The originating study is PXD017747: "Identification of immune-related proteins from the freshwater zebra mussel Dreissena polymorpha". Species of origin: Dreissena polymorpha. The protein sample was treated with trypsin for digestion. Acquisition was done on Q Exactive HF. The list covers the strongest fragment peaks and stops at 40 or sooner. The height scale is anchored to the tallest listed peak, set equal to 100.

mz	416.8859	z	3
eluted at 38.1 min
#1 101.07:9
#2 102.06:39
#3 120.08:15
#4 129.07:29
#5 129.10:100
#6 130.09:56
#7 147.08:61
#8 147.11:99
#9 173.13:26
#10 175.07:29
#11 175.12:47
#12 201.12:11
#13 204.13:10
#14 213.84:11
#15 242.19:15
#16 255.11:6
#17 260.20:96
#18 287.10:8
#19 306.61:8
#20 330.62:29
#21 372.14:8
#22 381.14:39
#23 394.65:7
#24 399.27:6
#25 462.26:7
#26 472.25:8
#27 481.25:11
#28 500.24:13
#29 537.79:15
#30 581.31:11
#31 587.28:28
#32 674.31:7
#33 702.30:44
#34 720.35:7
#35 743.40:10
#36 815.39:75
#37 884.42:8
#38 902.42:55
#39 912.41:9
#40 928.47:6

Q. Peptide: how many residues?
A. A total of 11 residues.

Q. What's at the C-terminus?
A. It is lysine (K).

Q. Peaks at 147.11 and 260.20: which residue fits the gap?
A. With a residue mass of 113.08, leucine or isoleucine (L/I) matches the gap of 113.09.

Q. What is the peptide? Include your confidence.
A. SSIDRDISDLK (confident)

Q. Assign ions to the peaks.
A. y1-H2O = 129.10; y1-NH3 = 130.09; a2 = 147.08; y1 = 147.11; b2 = 175.07; y2-H2O = 242.19; y2 = 260.20; y4 = 462.26; y8-H2O++ = 472.25; y8++ = 481.25; int IDRD = 500.24; y9++ = 537.79; y10++ = 581.31; b6 = 674.31